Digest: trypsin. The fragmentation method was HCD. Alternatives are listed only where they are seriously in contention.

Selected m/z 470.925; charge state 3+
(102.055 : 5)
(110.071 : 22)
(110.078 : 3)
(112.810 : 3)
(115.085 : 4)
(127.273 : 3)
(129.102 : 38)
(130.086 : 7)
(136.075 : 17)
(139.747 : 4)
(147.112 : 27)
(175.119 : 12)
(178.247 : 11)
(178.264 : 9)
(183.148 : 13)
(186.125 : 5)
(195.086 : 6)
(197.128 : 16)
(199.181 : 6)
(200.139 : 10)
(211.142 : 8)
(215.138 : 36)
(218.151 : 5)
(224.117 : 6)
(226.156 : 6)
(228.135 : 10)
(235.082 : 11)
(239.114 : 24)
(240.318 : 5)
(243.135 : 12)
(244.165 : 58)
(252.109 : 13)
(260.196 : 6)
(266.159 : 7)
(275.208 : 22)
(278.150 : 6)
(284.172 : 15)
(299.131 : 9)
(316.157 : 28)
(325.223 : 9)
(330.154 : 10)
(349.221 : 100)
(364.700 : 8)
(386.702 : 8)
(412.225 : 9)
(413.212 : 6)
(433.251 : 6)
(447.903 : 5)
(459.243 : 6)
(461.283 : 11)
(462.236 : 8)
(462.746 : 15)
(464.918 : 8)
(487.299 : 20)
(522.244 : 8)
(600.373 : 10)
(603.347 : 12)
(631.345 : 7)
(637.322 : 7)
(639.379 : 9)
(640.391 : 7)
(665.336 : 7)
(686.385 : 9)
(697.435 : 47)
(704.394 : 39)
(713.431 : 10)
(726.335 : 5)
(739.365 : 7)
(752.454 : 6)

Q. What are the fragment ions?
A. 147.112 [y1 +K], 284.172 [y2 +H], 413.212 [y3 +E], 639.379 [y5 +LL], 752.454 [y6 +L], 252.109 [b2 +NH], 522.244 [b5 +VNG], 330.154 [b6^2+ +H], 386.702 [b7^2+ +L], 129.102 [y1-18], 130.086 [y1-17], 266.159 [y2-18], 235.082 [b2-17], 224.117 [a2], 464.918 [precursor-18^3+], 102.055 [immonium E], 110.071 [immonium H]

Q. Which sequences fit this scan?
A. {"NHVNGHLLLEHK": 0.99}

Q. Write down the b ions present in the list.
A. b2, b5, b6 and b7.

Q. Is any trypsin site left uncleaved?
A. None were missed.

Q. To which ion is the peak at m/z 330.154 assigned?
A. Peak at m/z 330.154, assigned b6^2+: the first 6 residues (NHVNGH), charge 2+.